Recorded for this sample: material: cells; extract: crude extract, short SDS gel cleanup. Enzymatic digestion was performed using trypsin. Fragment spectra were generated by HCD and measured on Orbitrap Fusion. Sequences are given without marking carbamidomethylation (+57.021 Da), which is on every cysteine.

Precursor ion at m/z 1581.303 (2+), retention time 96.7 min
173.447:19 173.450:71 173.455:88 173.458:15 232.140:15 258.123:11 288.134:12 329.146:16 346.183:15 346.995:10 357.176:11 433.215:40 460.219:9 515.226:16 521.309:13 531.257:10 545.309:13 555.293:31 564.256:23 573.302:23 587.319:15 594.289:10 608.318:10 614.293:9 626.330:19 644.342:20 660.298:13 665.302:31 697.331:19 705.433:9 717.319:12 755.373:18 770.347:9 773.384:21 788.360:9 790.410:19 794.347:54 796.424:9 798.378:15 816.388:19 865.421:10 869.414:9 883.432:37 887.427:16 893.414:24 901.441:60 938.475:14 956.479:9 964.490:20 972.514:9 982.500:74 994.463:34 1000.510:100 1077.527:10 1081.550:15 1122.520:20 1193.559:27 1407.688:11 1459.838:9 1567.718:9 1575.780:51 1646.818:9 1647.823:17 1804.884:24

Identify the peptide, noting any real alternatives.
LATTWAEQVPFLGTAPATLAQTVETMSNGR (0.99)

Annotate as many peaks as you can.
* 232.140 = y2+
* 258.123 = int WA
* 288.134 = int TW
* 329.146 = int AEQ
* 346.183 = y3+
* 357.176 = int EQV
* 433.215 = y4+
* 460.219 = int ATTW
* 515.226 = int WAEQ
* 545.309 = a5+
* 555.293 = b5-H2O+
* 564.256 = y5+
* 573.302 = b5+
* 587.319 = int PFLGTA
* 626.330 = b6-H2O+
* 644.342 = b6+
* 665.302 = y6+
* 755.373 = b7-H2O+
* 773.384 = b7+
* 794.347 = y7+
* 883.432 = b8-H2O+
* 893.414 = y8+
* 901.441 = b8+
* 972.514 = a9+
* 982.500 = b9-H2O+
* 994.463 = y9+
* 1000.510 = b9+
* 1081.550 = y21++
* 1122.520 = y10+
* 1193.559 = y11+
* 1407.688 = y13+
* 1575.780 = y15+
* 1646.818 = y16+
* 1647.823 = y16+ iso1
* 1804.884 = y18+

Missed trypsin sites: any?
Zero.

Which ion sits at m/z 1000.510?
m/z 1000.510 corresponds to b9+, i.e. the first 9 residues (LATTWAEQV), charge 1+.

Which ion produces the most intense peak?
Ion: b9+. m/z: 1000.510. Corresponds to the first 9 residues (LATTWAEQV), charge 1+.